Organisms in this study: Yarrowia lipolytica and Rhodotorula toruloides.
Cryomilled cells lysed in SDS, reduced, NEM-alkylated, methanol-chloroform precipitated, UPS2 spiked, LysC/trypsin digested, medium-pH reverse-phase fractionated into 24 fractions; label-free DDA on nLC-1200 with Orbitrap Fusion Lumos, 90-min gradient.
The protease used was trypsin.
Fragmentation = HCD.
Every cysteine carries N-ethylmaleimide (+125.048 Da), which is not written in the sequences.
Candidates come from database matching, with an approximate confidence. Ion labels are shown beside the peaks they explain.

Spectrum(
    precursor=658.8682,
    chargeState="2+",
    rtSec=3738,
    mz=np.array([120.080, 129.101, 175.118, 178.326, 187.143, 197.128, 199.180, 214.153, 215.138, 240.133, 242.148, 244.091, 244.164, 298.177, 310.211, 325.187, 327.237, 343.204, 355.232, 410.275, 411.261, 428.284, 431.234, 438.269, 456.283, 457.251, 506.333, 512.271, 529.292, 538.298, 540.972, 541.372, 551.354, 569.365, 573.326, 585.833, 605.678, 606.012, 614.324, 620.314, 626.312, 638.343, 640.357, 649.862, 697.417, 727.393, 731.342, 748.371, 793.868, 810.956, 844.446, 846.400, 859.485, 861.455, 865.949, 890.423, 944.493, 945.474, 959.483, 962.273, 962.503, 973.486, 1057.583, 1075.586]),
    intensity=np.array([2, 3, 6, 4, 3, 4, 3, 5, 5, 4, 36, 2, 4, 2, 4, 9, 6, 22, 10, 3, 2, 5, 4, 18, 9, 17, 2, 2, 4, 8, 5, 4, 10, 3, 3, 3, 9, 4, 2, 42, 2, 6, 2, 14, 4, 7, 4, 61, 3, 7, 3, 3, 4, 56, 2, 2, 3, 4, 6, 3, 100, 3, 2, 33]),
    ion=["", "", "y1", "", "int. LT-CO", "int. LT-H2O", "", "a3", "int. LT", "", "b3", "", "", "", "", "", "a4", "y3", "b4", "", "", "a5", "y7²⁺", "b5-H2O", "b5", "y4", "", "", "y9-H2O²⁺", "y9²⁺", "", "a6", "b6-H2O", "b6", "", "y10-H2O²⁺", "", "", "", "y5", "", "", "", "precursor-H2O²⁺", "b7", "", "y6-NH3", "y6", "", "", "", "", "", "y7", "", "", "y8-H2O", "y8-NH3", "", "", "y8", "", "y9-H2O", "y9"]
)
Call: AGILTLQYNPAR
ID confidence: very high, 99%
Could also be: nothing close
Theoretical neutral mass: 1315.7248 Da; Bond coverage: 8 of 11; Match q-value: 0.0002